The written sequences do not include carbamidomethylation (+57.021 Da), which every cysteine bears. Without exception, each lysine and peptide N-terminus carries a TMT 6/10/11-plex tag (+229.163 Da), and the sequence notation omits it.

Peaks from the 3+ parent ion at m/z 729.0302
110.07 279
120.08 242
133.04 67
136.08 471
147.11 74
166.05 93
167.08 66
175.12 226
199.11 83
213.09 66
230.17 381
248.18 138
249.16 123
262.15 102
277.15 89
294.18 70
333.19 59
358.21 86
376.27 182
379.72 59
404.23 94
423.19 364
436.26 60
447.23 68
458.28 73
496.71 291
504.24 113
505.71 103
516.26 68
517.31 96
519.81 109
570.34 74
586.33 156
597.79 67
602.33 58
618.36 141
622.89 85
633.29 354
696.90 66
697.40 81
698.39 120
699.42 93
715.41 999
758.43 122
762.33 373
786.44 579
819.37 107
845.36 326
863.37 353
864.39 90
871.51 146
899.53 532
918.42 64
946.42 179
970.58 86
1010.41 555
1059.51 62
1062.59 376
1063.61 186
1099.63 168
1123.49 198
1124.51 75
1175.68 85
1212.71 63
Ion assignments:
m/z 175.12: y_1
m/z 262.15: y_2
m/z 333.19: y_3
m/z 404.23: y_4
m/z 517.31: y_5
m/z 618.36: y_6
m/z 715.41: y_7
m/z 358.21: y_7^2
m/z 786.44: y_8
m/z 899.53: y_9
m/z 1062.59: y_10
m/z 1175.68: y_11
m/z 447.23: b_2
m/z 504.24: b_3
m/z 633.29: b_4
m/z 762.33: b_5
m/z 863.37: b_6
m/z 1010.41: b_7
m/z 1123.49: b_8
m/z 697.40: y_7-H2O
m/z 698.39: y_7-NH3
m/z 845.36: b_6-H2O
m/z 946.42: b_7-CH4SO
m/z 1059.51: b_8-CH4SO
m/z 199.11: int(PT)
m/z 249.16: int(IY-CO)
m/z 277.15: int(IY)
m/z 133.04: imm. C(cam)
m/z 136.08: imm. Y
m/z 230.17: tag ion
Suggested sequence: GCGEQ[Deamidated]TM[Oxidation]IYLAPTLAASR (confident)
Mods: deamidation on Q5 and oxidation on M7 | Bonds covered: 16 of 17 | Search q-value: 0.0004 | Observed mass: 2184.069 Da

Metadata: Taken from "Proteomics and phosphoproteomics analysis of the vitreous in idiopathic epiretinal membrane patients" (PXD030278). The material is from Homo sapiens. The sample: material: vitreous humor. Proteolytic enzyme: trypsin. Setup: Orbitrap Exploris 480, HCD.